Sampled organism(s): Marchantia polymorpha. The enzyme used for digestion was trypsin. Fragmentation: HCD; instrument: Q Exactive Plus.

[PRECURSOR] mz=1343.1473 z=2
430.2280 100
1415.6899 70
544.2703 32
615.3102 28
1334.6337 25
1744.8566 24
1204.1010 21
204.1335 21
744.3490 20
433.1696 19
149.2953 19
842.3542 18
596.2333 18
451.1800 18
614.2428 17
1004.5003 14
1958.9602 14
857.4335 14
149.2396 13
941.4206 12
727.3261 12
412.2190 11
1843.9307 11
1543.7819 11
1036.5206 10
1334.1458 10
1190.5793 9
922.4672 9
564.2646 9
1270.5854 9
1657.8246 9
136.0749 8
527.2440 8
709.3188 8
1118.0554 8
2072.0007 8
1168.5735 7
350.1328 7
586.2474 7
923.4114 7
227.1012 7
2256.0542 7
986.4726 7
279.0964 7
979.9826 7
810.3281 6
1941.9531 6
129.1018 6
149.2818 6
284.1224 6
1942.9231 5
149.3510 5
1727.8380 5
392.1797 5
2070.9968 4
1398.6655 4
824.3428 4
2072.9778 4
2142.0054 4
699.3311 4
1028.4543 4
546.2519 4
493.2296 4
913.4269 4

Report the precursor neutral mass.
Taking the proton mass 1.00728 off the m/z and then multiplying by 2 gives 2684.280 Da.

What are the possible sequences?
YDATYIDVSNKPQWFLEANPEGK
Probability correct: 99%

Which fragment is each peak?
129.1018: y1-H2O
136.0749: Imm-Y
204.1335: y2
227.1012: int. PE
279.0964: b2
284.1224: int. PEG
350.1328: b3
392.1797: int. YID
412.2190: y4-H2O
430.2280: y4
433.1696: b4-H2O
451.1800: b4
493.2296: int. TYID
527.2440: y5-NH3
544.2703: y5
586.2474: a5
596.2333: b5-H2O
614.2428: b5
615.3102: y6
699.3311: a6
709.3188: b6-H2O
727.3261: b6
744.3490: y7
824.3428: b7-H2O
842.3542: b7
857.4335: y8
913.4269: a8
922.4672: y16(2+)
923.4114: b8-H2O
941.4206: b8
979.9826: y17(2+)
1004.5003: y9
1028.4543: b9
1036.5206: y18(2+)
1118.0554: y19(2+)
1168.5735: y20(2+)
1190.5793: y10
1204.1010: y21(2+)
1270.5854: b11
1334.1458: precursor-H2O(2+)
1334.6337: precursor-NH3(2+)
1398.6655: y12-NH3
1415.6899: y12
1543.7819: y13
1657.8246: y14
1727.8380: y15-NH3
1744.8566: y15
1843.9307: y16
1958.9602: y17
2142.0054: b18
2256.0542: b19